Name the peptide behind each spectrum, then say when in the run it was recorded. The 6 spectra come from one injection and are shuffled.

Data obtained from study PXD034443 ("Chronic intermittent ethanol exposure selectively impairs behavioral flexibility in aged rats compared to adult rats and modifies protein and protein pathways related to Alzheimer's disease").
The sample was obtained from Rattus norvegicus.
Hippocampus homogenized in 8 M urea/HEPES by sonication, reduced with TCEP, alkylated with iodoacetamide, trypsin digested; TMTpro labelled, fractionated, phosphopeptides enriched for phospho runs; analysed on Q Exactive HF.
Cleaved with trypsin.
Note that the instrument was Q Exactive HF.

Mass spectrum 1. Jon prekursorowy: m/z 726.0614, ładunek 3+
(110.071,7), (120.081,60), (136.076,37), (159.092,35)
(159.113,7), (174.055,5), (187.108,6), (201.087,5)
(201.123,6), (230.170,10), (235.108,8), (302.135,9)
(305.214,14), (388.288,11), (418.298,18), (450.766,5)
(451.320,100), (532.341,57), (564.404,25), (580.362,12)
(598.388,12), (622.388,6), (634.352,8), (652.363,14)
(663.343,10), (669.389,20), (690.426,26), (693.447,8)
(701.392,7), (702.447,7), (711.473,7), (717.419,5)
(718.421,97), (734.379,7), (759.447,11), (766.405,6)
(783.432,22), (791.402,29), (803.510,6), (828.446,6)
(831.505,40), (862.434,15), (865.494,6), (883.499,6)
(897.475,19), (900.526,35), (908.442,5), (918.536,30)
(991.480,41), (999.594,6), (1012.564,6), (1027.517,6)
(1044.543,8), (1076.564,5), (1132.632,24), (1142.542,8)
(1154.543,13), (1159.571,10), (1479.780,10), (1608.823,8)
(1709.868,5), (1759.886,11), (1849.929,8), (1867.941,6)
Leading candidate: (+304.21)-LNWLSVDFNNW(+31.99)K(+304.21) - 0.90
Fragment assignments: imm F 120.08 | imm W 159.09 | internal SV-CO 159.11 | internal SV 187.11 | internal LS 201.12 | internal SVD 302.14 | tag ion 305.21 | b1 418.30 | y1 451.32 | b2 532.34 | y2-NH3 652.36 | y2 669.39 | a3 690.43 | b3-NH3 701.39 | b3 718.42 | y3-NH3 766.41 | y3 783.43 | a4 803.51 | b4 831.51 | y4 897.48 | b5-H2O 900.53 | b5 918.54 | b6-H2O 999.59 | y5-NH3 1027.52 | y5 1044.54 | b7 1132.63 | y6-NH3 1142.54 | y6 1159.57
Eluted at 96.7 min

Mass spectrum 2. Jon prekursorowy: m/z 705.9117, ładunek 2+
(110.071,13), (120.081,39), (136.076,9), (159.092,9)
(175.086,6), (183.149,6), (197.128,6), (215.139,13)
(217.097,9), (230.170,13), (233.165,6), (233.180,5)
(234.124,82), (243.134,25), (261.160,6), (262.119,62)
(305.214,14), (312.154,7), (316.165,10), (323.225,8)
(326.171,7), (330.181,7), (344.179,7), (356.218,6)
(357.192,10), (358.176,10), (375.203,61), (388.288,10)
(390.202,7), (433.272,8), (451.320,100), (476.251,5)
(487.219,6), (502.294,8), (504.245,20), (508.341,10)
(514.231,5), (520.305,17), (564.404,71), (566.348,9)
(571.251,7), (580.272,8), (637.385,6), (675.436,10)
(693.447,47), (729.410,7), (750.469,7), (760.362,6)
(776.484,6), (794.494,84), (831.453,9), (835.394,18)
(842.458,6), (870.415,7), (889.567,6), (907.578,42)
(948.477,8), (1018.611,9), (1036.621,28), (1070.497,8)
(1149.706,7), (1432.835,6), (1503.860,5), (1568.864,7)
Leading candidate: NFLELTELK(+304.21) - 0.99
Fragment assignments: imm F 120.08 | internal LT-H2O 197.13 | internal LT 215.14 | internal FL-CO 233.17 | a2 234.12 | internal LE 243.13 | internal FL 261.16 | b2 262.12 | tag ion 305.21 | internal ELT-H2O 326.17 | internal ELT 344.18 | internal LEL 356.22 | b3-H2O 357.19 | b3-NH3 358.18 | b3 375.20 | internal FLE 390.20 | y1 451.32 | a4 476.25 | b4-NH3 487.22 | b4 504.25 | y2 564.40 | y7-H2O++ 566.35 | y3-H2O 675.44 | y3 693.45 | y4-H2O 776.48 | y4 794.49 | y5-H2O 889.57 | y5 907.58 | y6-H2O 1018.61 | y6 1036.62 | y7 1149.71
Eluted at 81.6 min

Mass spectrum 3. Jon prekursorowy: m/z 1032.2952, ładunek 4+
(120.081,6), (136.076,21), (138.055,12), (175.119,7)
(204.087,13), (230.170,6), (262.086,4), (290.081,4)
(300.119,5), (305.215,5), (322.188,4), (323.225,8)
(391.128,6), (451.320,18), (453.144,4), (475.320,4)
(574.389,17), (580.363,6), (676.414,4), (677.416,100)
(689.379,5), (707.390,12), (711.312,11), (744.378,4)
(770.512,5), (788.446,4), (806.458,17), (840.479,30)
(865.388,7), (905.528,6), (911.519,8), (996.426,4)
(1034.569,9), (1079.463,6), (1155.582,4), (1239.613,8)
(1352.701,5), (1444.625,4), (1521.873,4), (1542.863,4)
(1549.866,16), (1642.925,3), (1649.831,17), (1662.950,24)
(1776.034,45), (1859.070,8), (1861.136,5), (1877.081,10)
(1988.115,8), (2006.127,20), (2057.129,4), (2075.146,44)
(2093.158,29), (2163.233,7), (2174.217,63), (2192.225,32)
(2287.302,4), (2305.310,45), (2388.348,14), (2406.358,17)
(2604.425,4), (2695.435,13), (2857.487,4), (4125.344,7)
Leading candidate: (+304.21)-GLVPVLENTQGHLITESVITC(+57.02)EYLDEAYPEK(+304.21) - 0.99
Fragment assignments: imm Y 136.08 | internal TC(+57.02) 262.09 | internal C(+57.02)E 290.08 | tag ion 305.22 | internal TC(+57.02)E 391.13 | y1 451.32 | internal C(+57.02)EY 453.14 | b2 475.32 | b3 574.39 | y2 580.36 | y3 677.42 | b5 770.51 | y4 840.48 | y5 911.52 | y7 1155.58 | a12 1521.87 | b12 1549.87 | b13 1662.95 | b14 1776.03 | b15-H2O 1859.07 | b15 1877.08 | b16-H2O 1988.12 | b16 2006.13 | b17-H2O 2075.15 | b17 2093.16 | b18-H2O 2174.22 | b18 2192.23 | b19-H2O 2287.30 | b19 2305.31 | b20-H2O 2388.35 | b20 2406.36 | b22 2695.44
Eluted at 95.4 min

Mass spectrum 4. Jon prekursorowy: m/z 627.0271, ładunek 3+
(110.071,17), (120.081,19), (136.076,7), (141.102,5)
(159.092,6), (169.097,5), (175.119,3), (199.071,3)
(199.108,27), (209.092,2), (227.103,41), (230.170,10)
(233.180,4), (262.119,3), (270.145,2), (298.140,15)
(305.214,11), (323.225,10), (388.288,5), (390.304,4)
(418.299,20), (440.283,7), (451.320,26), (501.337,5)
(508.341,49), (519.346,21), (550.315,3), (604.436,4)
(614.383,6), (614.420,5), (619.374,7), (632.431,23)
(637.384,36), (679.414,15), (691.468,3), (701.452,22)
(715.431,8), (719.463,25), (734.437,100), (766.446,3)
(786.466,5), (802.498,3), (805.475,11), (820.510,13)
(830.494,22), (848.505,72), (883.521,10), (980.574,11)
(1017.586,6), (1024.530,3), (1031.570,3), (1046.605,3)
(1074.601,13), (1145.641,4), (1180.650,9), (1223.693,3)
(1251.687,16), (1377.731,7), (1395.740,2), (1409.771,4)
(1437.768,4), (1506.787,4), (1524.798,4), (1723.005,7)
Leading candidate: (+304.21)-LTLSEPEAPEGK(+304.21) - 0.99
Fragment assignments: internal AP-CO 141.10 | internal AP 169.10 | internal EP-CO 199.11 | internal EP-H2O 209.09 | internal EP 227.10 | internal PEA 298.14 | tag ion 305.21 | a1 390.30 | b1 418.30 | y1 451.32 | b2-H2O 501.34 | y2 508.34 | b2 519.35 | a3 604.44 | b3-H2O 614.42 | y3-H2O 619.37 | b3 632.43 | y3 637.38 | a4 691.47 | b4-H2O 701.45 | b4 719.46 | y4 734.44 | y5 805.48 | a5 820.51 | b5-H2O 830.49 | b5 848.51 | y7 1031.57 | a7 1046.61 | b7 1074.60 | b8 1145.64
Eluted at 62.8 min

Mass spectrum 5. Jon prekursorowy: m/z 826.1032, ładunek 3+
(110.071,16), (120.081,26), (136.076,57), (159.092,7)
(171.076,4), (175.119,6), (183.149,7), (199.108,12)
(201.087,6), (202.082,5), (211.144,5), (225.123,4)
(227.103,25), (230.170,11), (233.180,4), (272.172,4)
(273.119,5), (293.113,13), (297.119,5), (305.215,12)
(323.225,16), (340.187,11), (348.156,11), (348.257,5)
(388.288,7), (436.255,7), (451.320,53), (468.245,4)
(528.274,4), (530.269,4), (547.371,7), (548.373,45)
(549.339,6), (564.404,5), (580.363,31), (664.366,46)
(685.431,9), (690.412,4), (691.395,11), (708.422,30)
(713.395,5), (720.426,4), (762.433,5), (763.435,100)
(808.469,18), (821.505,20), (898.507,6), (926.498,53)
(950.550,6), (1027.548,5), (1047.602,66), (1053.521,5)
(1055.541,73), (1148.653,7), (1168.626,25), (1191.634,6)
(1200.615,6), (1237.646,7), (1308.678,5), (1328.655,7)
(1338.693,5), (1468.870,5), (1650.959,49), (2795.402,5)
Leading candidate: (+304.21)-MLDVYELC(+57.02)TPELQEK(+304.21) - 0.99
Fragment assignments: imm Y 136.08 | internal TP 199.11 | internal PE 227.10 | internal YE 293.11 | tag ion 305.22 | internal PEL 340.19 | b1 436.26 | y1 451.32 | internal PELQ 468.25 | b2 549.34 | y2 580.36 | b3 664.37 | y3-H2O 690.41 | y3-NH3 691.40 | y3 708.42 | b4 763.44 | y4 821.51 | a5 898.51 | b5 926.50 | y5 950.55 | a6 1027.55 | y6 1047.60 | b6 1055.54 | y7 1148.65 | b7 1168.63 | y8 1308.68 | b8 1328.66
Eluted at 88.7 min

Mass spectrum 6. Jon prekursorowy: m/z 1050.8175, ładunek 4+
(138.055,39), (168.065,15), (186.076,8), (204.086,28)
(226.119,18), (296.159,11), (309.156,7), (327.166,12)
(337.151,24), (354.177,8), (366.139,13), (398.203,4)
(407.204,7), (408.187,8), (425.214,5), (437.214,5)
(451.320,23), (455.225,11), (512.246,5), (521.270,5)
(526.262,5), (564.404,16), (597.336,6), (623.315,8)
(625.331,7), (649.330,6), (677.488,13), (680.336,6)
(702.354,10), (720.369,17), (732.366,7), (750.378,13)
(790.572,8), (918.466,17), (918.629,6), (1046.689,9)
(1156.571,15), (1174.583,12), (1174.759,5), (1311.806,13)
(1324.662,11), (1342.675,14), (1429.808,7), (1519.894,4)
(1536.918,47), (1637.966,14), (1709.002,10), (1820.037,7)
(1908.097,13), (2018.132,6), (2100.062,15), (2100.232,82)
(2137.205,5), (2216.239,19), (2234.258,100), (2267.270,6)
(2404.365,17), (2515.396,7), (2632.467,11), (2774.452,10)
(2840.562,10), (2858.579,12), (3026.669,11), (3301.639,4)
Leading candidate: QPQAPPTPQQTPAPQTQGLPTQAQATPQHQQQLLLK(+304.21) - 0.99
Fragment assignments: b2 226.12 | internal PPT 296.16 | internal TPQ-H2O 309.16 | internal TPQ 327.17 | b3-NH3 337.15 | b3 354.18 | internal QTPA 398.20 | b4-H2O 407.20 | b4-NH3 408.19 | b4 425.21 | y1 451.32 | internal TPQQ 455.23 | internal PQTQG 512.25 | internal PPTPQ 521.27 | internal PTQAQ 526.26 | y2 564.40 | internal PQQTPA 623.32 | internal PQTQGL 625.33 | internal PPTPQQ 649.33 | y3 677.49 | b7-H2O 702.35 | b7 720.37 | y4 790.57 | y5 918.63 | y6 1046.69 | b11-H2O 1156.57 | b11 1174.58 | y8 1311.81 | b13-H2O 1324.66 | b13 1342.68 | y10-NH3 1519.89 | y10 1536.92 | y11 1637.97 | y12 1709.00 | y13-NH3 1820.04 | y14 1908.10 | y15-H2O 2018.13 | y16 2137.21 | y17-H2O 2216.24 | y17 2234.26 | y19 2404.37 | y20-NH3 2515.40 | y23-H2O 2840.56 | y23 2858.58 | y25 3026.67
Eluted at 60.5 min